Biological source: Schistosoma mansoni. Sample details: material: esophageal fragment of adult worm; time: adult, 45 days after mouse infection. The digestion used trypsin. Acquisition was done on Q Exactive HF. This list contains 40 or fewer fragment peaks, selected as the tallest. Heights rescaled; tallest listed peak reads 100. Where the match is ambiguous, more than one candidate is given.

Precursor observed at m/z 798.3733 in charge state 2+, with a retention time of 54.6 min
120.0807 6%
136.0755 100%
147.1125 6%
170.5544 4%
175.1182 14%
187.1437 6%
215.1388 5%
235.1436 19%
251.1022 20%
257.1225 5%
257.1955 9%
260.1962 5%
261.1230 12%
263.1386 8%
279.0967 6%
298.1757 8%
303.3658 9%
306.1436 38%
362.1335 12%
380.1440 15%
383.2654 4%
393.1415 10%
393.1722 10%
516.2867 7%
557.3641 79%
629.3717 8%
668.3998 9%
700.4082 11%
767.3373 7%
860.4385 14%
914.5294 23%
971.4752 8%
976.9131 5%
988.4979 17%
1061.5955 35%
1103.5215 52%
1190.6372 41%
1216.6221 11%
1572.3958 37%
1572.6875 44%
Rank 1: DYTIDQC(cam)ALNINR
Reliability: confident, 99%
Modified residues: carbamidomethylation on C7
Theoretical neutral mass: 1594.7410 Da
Share of listed intensity explained: 38%
Bond coverage: 9 of 12
Precursor neutral mass: 1594.732 Da
Residues whose order the peaks leave open: D1-Y2, N10-N12
Peak labels: immonium Y 136.0755, y9 1103.5215, a2 251.1022, y8 988.4979, b3 380.1440, y1 175.1182, y7 860.4385, b3-H2O 362.1335, y6 700.4082, y8-NH3 971.4752, y5 629.3717, y4 516.2867, b2 279.0967
Further peaks fit a co-eluting peptide: AAYVEFTQQPSIIK (2+), giving y1 147.1125, y2 260.1962, b3 306.1436, y5 557.3641, y8 914.5294, y9 1061.5955, y10 1190.6372